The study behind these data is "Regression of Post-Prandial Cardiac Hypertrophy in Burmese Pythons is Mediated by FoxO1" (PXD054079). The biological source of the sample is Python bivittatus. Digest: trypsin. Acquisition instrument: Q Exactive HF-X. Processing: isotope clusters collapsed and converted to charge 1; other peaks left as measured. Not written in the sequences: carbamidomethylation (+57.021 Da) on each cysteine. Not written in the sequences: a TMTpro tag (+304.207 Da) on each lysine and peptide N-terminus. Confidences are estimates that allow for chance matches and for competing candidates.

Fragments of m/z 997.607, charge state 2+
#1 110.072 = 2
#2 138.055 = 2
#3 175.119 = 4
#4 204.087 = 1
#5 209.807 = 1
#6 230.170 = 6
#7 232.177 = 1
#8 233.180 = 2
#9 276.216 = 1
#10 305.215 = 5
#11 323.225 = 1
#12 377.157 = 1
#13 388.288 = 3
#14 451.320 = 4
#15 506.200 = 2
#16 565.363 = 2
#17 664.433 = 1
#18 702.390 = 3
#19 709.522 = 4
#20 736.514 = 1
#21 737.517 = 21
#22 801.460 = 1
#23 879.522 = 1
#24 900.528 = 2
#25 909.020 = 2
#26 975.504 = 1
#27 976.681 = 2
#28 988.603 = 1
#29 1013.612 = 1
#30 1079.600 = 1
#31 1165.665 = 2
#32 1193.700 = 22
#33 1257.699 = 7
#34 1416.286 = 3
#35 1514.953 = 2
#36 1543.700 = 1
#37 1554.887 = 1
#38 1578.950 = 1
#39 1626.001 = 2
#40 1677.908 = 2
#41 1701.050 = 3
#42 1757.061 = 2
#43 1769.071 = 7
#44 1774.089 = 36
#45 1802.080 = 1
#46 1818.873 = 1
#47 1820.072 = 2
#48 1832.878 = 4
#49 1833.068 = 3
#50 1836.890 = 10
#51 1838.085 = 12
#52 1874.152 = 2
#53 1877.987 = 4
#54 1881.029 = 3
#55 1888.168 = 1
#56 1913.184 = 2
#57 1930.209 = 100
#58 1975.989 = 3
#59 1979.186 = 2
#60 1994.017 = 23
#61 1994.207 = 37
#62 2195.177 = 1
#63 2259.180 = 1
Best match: KPM[+15.9949]IVVGSAALQR
ID confidence: 90%
Formula: C76[13C]14H158N20[15N]4O23S
Calculated monoisotopic mass: 1993.2003 Da
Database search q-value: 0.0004
Taxon: Python bivittatus
Neutral mass: 1993.199 Da
Peak assignments: 175.119 y1, 305.215 intact tag, 702.390 y7, 709.522 a1, 737.517 b1, 801.460 y8, 900.528 y9, 988.603 prec-H2O²⁺, 1013.612 y10, 1193.700 y12-CH4SO, 1257.699 y12, 1514.953 b10-CH4SO, 1578.950 b10, 1802.080 b12-H2O, 1994.207 prec